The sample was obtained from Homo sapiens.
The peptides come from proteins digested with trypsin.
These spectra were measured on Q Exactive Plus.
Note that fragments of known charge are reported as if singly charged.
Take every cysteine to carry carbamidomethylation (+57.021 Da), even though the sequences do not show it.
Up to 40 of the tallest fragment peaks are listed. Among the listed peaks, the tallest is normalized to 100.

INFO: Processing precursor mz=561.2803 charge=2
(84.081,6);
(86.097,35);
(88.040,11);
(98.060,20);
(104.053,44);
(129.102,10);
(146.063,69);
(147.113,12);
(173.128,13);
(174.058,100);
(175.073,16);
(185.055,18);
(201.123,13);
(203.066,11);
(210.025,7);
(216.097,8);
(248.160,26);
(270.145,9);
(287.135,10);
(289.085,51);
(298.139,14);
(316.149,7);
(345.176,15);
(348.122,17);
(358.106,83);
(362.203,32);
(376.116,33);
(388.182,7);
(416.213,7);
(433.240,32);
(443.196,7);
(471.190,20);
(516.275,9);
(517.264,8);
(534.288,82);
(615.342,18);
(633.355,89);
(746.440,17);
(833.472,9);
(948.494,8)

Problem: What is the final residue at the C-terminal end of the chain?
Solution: K (lysine).

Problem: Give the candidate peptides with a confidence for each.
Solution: (ac)-MDSLVTANTK
Match confidence: 99%
Also possible: none found

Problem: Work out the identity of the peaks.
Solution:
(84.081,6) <imm(K-17)>;
(86.097,35) <imm(L/I)>;
(88.040,11) <imm(D)>;
(98.060,20) <?>;
(104.053,44) <imm(M)>;
(129.102,10) <y1-18>;
(146.063,69) <a1>;
(147.113,12) <y1>;
(173.128,13) <int. SL-28>;
(174.058,100) <b1>;
(175.073,16) <int. DS-28>;
(185.055,18) <int. DS-18>;
(201.123,13) <int. SL>;
(203.066,11) <int. DS>;
(210.025,7) <?>;
(216.097,8) <int. NT>;
(248.160,26) <y2>;
(270.145,9) <?>;
(287.135,10) <int. TAN>;
(289.085,51) <b2>;
(298.139,14) <int. DSL-18>;
(316.149,7) <int. DSL>;
(345.176,15) <y3-17>;
(348.122,17) <a3>;
(358.106,83) <b3-18>;
(362.203,32) <y3>;
(376.116,33) <b3>;
(388.182,7) <int. TANT>;
(416.213,7) <y4-17>;
(433.240,32) <y4>;
(443.196,7) <?>;
(471.190,20) <b4-18>;
(516.275,9) <y5-18>;
(517.264,8) <y5-17>;
(534.288,82) <y5>;
(615.342,18) <y6-18>;
(633.355,89) <y6>;
(746.440,17) <y7>;
(833.472,9) <y8>;
(948.494,8) <y9>

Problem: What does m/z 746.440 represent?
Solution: m/z 746.440 is assigned as y7, that is, the last 7 residues (LVTANTK), charge 1+.